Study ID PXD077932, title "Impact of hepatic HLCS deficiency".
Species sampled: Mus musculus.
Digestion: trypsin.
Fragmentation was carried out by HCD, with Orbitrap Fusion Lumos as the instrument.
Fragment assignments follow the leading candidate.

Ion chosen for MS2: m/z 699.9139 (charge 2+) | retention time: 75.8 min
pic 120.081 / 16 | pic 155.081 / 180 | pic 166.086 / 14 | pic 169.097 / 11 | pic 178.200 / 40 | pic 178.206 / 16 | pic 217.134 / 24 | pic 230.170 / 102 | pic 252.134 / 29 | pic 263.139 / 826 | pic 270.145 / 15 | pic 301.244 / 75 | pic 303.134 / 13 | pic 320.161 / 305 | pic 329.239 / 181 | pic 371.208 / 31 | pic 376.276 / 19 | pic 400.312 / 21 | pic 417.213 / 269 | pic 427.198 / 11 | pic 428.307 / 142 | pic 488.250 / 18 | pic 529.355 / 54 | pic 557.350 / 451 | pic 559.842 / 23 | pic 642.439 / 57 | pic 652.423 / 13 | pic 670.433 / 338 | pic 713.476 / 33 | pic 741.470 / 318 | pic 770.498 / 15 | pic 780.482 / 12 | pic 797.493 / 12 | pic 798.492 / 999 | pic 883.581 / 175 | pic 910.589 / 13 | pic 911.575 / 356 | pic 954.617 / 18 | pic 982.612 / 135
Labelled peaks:
166.09,y1
263.14,y2
320.16,y3
417.21,y4
488.25,y5
329.24,b1
428.31,b2
557.35,b3
670.43,b4
741.47,b5
798.49,b6
911.58,b7
982.61,b8
652.42,b4-H2O
780.48,b6-H2O
301.24,a1
400.31,a2
529.36,a3
642.44,a4
713.48,a5
770.50,a6
883.58,a7
954.62,a8
155.08,int(PG)
169.10,int(AP)
252.13,int(PGP)
120.08,imm F
230.17,cleaved tag
Possible peptides: {"[TMT6plex]-VVELAGLAPGPF": "99%"}
Chemical formula: C64[13C]4H108N13[15N]O17
Monoisotopic mass: 1397.8121 Da
Explained intensity: 96%
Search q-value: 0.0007
Taxon: Mus musculus
Order taken from the database: none